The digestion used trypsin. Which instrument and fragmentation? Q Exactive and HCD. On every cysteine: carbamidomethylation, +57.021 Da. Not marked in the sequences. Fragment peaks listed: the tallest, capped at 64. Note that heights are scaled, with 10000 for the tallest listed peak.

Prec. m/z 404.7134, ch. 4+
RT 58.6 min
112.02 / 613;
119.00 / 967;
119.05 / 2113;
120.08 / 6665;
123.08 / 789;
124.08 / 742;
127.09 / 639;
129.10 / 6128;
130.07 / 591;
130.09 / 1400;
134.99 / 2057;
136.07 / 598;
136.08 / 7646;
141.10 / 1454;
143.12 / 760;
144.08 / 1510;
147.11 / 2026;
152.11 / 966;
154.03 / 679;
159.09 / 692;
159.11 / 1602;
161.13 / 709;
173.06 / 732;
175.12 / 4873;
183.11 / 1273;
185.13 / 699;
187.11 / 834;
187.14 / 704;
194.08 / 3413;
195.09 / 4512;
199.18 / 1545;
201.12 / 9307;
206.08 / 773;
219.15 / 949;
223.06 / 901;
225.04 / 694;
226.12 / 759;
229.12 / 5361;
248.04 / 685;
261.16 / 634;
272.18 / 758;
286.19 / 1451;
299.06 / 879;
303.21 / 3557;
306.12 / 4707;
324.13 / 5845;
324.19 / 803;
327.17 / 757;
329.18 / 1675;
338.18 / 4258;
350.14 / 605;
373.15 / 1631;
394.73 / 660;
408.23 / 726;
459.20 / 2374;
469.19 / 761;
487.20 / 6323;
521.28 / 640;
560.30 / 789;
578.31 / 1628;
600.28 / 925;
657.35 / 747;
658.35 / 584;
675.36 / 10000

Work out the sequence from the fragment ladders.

Precursor m/z 404.7134 at 4+ works out to 1614.824 Da neutral mass.

For the y series, read from the C-terminus and start from water plus a proton (19.018):
y1 175.12: +156.10 = R
y2 303.21: +128.09 = K
y 521.28: +218.07 = tentatively A + M(+15.99), or M + S, order unknown
y 578.31: +57.03 = G
y 675.36: +97.05 = P
Last y ion to MH+: 940.47 = a stretch that the mass alone does not identify

b series, reading in from the N-terminus, initial value a proton (1.007):
b2 195.09: +194.08 = tentatively G + H, order unknown
b3 324.13: +129.04 = E
b4 487.20: +163.07 = Y
b5 600.28: +113.08 = L/I

Between the cleavages of b 600.28 and y 675.36, by the precursor mass: 341.20 = a stretch that the mass alone does not identify

These steps get as far as [194.08]EYL[341.20]PG[218.07]KR, leaving the gaps open. I and L are not distinguished.

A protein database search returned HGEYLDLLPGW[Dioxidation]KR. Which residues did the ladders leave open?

HG weighs 194.080, for the gap of 194.08.
DLL weighs 341.195, for the gap of 341.20.
W[Dioxidation] weighs 218.069, for the gap of 218.07.
Its calculated mass is 1614.815 Da, and the precursor gives 1614.824.

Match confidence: very likely
Labelled peaks:
136.08 → Imm-Y
159.09 → Imm-W
175.12 → y1
195.09 → b2
201.12 → int. LD-CO
229.12 → int. LD
286.19 → y2-NH3
303.21 → y2
306.12 → b3-H2O
324.13 → b3
338.18 → y5^2+
373.15 → int. PGW[Dioxidation]
394.73 → y6^2+
459.20 → a4
469.19 → b4-H2O
487.20 → b4
521.28 → y3
578.31 → y4
600.28 → b5
675.36 → y5